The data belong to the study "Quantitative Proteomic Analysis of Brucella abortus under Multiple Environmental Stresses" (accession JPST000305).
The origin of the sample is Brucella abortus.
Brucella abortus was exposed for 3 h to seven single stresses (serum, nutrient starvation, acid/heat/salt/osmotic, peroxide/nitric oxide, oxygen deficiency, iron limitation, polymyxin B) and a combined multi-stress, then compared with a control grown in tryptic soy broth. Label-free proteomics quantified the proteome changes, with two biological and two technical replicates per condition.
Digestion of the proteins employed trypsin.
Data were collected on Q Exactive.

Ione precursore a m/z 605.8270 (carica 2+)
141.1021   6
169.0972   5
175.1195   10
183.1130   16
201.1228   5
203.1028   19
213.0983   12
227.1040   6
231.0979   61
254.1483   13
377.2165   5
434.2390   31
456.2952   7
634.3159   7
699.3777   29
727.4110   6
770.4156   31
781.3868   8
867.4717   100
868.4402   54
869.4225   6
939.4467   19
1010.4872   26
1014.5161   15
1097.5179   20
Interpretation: TEIPAGGEAPIR
Posterior probability: 99%
Organism: Brucella abortus; Precursor neutral mass: 1209.639 Da; Order not fixed by the main ion series: T1-E2, G6-E8, A9-I11
Peak identities: 141.1021 internal-PA-CO | 169.0972 internal-PA | 175.1195 y1 | 203.1028 a2 | 231.0979 b2 | 434.2390 y9++ | 456.2952 y4 | 699.3777 y7 | 770.4156 y8 | 867.4717 y9